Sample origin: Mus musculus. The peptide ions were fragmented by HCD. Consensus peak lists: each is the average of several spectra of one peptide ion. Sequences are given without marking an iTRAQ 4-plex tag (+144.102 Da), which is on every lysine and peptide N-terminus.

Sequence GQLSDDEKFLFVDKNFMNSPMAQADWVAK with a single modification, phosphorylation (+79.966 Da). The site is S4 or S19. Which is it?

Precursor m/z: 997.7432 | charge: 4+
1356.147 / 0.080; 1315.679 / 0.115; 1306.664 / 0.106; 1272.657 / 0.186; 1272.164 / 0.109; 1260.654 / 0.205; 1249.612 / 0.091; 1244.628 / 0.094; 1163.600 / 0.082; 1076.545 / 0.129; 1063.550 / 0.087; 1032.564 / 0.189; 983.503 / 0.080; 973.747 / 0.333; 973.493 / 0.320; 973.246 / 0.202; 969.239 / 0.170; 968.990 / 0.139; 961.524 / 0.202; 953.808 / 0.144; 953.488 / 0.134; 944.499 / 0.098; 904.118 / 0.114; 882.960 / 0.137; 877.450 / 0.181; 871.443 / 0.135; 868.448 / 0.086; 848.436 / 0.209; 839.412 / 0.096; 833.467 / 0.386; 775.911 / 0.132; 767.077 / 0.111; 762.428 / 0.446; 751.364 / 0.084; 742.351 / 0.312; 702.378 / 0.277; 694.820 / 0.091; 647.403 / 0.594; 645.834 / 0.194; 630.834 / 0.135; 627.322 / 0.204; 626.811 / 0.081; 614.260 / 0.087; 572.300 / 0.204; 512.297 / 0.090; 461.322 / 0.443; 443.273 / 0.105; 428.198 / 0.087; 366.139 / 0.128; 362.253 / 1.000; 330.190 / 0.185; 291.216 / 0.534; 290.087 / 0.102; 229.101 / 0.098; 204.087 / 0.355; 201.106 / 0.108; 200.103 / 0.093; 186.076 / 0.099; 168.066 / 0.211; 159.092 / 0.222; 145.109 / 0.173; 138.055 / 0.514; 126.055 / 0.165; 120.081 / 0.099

The site of modification is S4; the peptide is GQLS[+79.9663]DDEKFLFVDKNFMNSPMAQADWVAK. b9 2+ at 694.820, b10 2+ at 751.364 and y16 2+ at 1063.550 can be explained by S4 but not by S19.

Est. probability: 99%
Labelled peaks: 291.22 -> y1; 362.25 -> y2; 461.32 -> y3; 647.40 -> y4; 762.43 -> y5; 833.47 -> y6; 961.52 -> y7; 1032.56 -> y8; 1163.60 -> y9; 1260.65 -> y10; 630.83 -> y10 2+; 1063.55 -> y16 2+; 330.19 -> b2; 443.27 -> b3; 694.82 -> b9 2+; 751.36 -> b10 2+; 944.50 -> y7-NH3; 512.30 -> b4-H3PO4; 627.32 -> b5-H3PO4; 742.35 -> b6-H3PO4; 572.30 -> b8-H3PO4 2+; 645.83 -> b9-H3PO4 2+; 702.38 -> b10-H3PO4 2+; 775.91 -> b11-H3PO4 2+; 882.96 -> b13-H3PO4 2+; 1272.16 -> b18-H3PO4 2+; 1315.68 -> b19-H3PO4 2+; 1356.15 -> b19-NH3 2+; 973.25 -> precursor-H3PO4 4+; 200.10 -> internal-AQ; 201.11 -> internal-PM-CO; 229.10 -> internal-PM; 428.20 -> internal-PMAQ; 614.26 -> internal-PMAQAD; 120.08 -> imm(F); 159.09 -> imm(W); 145.11 -> tag ion; 973.49 -> precursor-H3PO4 4+ isotope; 973.75 -> precursor-H3PO4 4+ 2nd isotope; 1272.66 -> b18-H3PO4 2+ isotope